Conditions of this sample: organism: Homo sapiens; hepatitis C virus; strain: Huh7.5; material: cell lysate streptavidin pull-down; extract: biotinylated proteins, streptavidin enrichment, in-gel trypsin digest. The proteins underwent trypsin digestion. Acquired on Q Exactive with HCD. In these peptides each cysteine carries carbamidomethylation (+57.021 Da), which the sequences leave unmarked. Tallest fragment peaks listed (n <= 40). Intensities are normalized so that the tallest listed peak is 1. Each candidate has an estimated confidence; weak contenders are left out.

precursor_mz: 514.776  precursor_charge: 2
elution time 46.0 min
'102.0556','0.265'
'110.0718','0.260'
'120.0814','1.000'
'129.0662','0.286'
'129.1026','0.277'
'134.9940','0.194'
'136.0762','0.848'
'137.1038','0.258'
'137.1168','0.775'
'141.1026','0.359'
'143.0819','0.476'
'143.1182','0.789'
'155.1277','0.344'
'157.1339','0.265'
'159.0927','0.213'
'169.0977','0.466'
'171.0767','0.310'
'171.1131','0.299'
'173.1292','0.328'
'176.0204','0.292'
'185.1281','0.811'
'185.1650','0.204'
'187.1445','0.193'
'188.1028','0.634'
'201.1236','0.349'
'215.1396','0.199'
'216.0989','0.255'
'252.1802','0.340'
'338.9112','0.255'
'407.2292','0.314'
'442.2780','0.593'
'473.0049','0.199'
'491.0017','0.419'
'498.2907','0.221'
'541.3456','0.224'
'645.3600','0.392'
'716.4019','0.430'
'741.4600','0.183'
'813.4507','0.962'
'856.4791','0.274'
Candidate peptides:
* NTPAFLAER(+10.01) (99%)
Formula: C39[13C]6H71N9[15N]4O14
Intensity explained: 34%
Bonds covered: 5 of 8
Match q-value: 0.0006
Residues the ladder does not order: N1-T2, L6-E8
Assigned peaks:
- 185.13: y1+
- 498.29: y4+
- 645.36: y5+
- 716.40: y6+
- 813.45: y7+
- 407.23: y7++
- 216.10: b2+
- 188.10: a2+
- 102.06: immonium E
- 120.08: immonium F